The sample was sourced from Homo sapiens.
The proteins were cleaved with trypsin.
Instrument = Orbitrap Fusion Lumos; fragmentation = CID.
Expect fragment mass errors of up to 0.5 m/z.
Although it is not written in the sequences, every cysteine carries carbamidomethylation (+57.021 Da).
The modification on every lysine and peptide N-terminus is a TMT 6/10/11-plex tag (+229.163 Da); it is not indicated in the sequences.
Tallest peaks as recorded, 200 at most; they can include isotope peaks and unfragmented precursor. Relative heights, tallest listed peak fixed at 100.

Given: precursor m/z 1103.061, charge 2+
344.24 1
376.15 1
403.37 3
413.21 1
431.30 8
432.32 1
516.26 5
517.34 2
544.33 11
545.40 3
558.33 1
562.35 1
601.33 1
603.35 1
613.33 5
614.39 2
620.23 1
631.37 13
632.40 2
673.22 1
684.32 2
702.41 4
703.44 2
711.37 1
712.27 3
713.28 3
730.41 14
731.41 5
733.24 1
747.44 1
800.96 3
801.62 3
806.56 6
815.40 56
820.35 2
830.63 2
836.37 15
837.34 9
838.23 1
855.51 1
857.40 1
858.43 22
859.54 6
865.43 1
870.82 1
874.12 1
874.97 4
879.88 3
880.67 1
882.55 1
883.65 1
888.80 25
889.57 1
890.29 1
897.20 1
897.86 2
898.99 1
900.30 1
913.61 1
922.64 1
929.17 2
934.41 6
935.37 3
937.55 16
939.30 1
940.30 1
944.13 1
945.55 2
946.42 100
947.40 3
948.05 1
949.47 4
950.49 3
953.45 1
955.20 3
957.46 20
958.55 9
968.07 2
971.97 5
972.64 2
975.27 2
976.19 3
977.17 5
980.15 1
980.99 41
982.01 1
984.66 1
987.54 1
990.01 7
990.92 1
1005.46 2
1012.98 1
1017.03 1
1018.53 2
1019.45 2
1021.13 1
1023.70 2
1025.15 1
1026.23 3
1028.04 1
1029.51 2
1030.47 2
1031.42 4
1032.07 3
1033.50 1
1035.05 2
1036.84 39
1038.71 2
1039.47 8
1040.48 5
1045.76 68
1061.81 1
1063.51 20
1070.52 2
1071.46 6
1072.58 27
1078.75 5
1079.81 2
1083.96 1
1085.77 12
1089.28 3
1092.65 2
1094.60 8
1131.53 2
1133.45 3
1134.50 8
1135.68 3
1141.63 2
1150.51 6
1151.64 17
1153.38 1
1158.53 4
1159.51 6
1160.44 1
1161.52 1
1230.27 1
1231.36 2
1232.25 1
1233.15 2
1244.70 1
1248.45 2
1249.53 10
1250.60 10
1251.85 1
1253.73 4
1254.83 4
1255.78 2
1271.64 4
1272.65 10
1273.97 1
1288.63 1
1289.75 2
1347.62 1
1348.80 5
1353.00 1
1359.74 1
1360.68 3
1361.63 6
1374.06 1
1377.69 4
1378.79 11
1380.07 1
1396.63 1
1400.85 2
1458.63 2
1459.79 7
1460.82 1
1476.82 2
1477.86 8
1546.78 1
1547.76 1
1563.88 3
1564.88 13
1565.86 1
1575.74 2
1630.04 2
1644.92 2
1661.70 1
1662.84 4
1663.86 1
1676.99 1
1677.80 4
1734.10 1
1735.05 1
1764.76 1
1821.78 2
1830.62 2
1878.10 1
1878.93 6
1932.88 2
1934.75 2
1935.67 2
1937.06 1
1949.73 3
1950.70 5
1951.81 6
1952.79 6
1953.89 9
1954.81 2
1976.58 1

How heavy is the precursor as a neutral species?
The expression (m/z − 1.00728) × 2 evaluates to 2204.107 Da.

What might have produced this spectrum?
GGSISVQVNSIKFDS[+79.9663]E 99%

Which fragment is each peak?
934.41: y5 | 1134.50: y7 | 431.30: b3 | 544.33: b4 | 631.37: b5 | 730.41: b6 | 858.43: b7 | 957.46: b8 | 1071.46: b9 | 1158.53: b10 | 1271.64: b11 | 815.40: b12²⁺ | 888.80: b13²⁺ | 946.42: b14²⁺ | 836.37: y5-H3PO4 | 949.47: y6-H3PO4 | 1150.51: y8-H3PO4 | 1249.53: y9-H3PO4 | 1377.69: y10-H3PO4 | 1458.63: y10-NH3 | 1476.82: y11-H3PO4 | 1563.88: y12-H3PO4 | 613.33: b5-H2O | 1141.63: b10-NH3 | 1253.73: b11-H2O | 980.99: b15-H3PO4²⁺ | 403.37: a3 | 516.26: a4 | 702.41: a6 | 432.32: b3 13C | 545.40: b4 13C | 614.39: b5-H2O 13C | 632.40: b5 13C | 731.41: b6 13C | 837.34: y5-H3PO4 13C | 859.54: b7 13C | 935.37: y5 13C | 958.55: b8 13C | 1135.68: y7 13C | 1250.60: y9-H3PO4 13C

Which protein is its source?
Nucleolar and coiled-body phosphoprotein 1 (NOLC1, Q14978), residues 684 to 699.

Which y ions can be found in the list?
y5 and y7.